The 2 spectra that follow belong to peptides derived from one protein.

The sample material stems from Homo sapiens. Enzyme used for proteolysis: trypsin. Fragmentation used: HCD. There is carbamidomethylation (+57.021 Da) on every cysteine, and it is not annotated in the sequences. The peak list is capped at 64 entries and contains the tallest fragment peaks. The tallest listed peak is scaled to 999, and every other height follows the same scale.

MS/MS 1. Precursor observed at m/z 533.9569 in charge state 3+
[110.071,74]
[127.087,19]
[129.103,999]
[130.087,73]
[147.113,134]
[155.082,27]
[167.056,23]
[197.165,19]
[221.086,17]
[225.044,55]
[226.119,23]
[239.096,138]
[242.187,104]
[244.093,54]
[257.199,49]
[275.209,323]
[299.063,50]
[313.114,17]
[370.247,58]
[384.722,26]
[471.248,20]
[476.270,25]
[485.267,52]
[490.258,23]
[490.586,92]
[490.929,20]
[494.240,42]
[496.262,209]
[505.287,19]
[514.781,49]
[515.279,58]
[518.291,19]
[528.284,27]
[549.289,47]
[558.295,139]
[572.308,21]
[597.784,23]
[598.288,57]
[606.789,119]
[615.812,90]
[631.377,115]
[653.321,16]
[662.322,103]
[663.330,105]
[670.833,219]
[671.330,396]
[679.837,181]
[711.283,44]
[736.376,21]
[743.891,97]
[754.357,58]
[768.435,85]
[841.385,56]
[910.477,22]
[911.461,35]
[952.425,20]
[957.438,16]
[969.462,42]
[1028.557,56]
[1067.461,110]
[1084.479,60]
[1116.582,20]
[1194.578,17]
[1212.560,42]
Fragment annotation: 147.11 y1 +K | 275.21 y2 +K | 518.29 y4 +QD | 631.38 y5 +L | 768.44 y6 +H | 384.72 y6++ | 1028.56 y8 +PY | 514.78 y8++ | 558.30 y9++ +S | 615.81 y10++ +D | 679.84 y11++ +Q | 743.89 y12++ +K | 496.26 y12+++ | 242.19 b2 +IK | 370.25 b3 +Q | 485.27 b4 +D | 572.31 b5 +S | 663.33 b11++ | 129.10 y1-H2O | 130.09 y1-NH3 | 257.20 y2-H2O | 549.29 y9-H2O++ | 670.83 y11-H2O++ | 671.33 y11-NH3++ | 528.28 precursor-NH3+++ | 244.09 int(QD) | 494.24 int(HLQD) | 754.36 int(PYHLQD) | 110.07 immonium H | 515.28 y8++ isotope
Peptide call: IKQDSPYHLQDKK
Match confidence: 99%
Could also be: none close

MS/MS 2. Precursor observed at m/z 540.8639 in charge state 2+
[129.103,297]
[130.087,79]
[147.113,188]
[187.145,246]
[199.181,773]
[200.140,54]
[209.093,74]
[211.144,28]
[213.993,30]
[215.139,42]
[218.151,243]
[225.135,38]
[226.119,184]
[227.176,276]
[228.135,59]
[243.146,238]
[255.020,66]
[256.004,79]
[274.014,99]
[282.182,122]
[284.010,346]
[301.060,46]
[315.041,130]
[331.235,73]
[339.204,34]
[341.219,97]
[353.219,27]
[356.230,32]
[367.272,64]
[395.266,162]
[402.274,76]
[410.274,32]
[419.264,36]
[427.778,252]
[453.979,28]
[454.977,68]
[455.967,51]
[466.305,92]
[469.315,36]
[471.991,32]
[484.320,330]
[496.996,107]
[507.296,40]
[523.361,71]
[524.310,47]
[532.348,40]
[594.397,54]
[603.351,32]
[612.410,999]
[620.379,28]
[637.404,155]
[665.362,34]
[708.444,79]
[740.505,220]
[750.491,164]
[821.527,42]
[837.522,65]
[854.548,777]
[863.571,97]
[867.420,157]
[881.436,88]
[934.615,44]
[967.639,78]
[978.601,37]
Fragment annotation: 147.11 y1 +K | 218.15 y2 +A | 331.24 y3 +I | 402.27 y4 +A | 612.41 y6 +PL | 740.51 y7 +K | 854.55 y8 +N | 427.78 y8++ | 967.64 y9 +I | 484.32 y9++ | 227.18 b2 +II | 341.22 b3 +N | 469.32 b4 +K | 750.49 b7 +PLA | 863.57 b8 +I | 934.62 b9 +A | 129.10 y1-H2O | 130.09 y1-NH3 | 200.14 y2-H2O | 837.52 y8-NH3 | 419.26 y8-NH3++ | 199.18 a2 | 532.35 precursor-NH3++ | 211.14 int(PL) | 228.14 int(IN) | 243.15 int(NK) | 282.18 int(PLA) | 356.23 int(INK) | 395.27 int(PLAI) | 466.31 int(PLAIA)
Peptide call: IINKPLAIAK
Match confidence: 99%
Could also be: none close

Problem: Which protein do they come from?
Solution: Protein AKNAD1 (AKNAD1, Q5T1N1).

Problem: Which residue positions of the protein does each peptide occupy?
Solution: IINKPLAIAK (275-284), IKQDSPYHLQDKK (402-414).

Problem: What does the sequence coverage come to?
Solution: The sequence coverage is 23 of 836 residues, equal to 3%.